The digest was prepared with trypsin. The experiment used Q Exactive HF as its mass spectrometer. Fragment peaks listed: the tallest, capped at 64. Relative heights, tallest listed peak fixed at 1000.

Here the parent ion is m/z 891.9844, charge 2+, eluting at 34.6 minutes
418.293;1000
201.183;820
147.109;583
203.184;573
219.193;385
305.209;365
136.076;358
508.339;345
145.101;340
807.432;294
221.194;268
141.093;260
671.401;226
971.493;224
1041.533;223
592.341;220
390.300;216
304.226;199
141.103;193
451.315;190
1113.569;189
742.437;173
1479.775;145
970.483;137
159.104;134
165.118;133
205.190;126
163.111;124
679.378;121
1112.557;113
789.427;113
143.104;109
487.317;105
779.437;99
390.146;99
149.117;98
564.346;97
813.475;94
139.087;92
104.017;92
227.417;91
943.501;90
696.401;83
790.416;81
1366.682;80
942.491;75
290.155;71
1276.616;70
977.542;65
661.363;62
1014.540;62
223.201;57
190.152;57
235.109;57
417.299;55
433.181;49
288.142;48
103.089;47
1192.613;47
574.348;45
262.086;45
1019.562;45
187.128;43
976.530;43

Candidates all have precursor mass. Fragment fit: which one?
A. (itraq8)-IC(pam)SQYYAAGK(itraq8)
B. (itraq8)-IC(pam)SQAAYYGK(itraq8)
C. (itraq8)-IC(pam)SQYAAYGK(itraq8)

Answer C: (itraq8)-IC(pam)SQYAAYGK(itraq8). Matching the b and y ions to the spectrum gives 9 for A, 9 for B and 13 for C.

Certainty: 0.90
Interpreted peaks: 451.315 [y1] | 508.339 [y2] | 671.401 [y3] | 742.437 [y4] | 813.475 [y5] | 976.530 [y6] | 418.293 [b1] | 592.341 [b2] | 679.378 [b3] | 807.432 [b4] | 970.483 [b5] | 1041.533 [b6] | 1112.557 [b7] | 661.363 [b3-H2O] | 789.427 [b4-H2O] | 790.416 [b4-NH3] | 390.300 [a1] | 564.346 [a2] | 779.437 [a4] | 136.076 [immonium Y]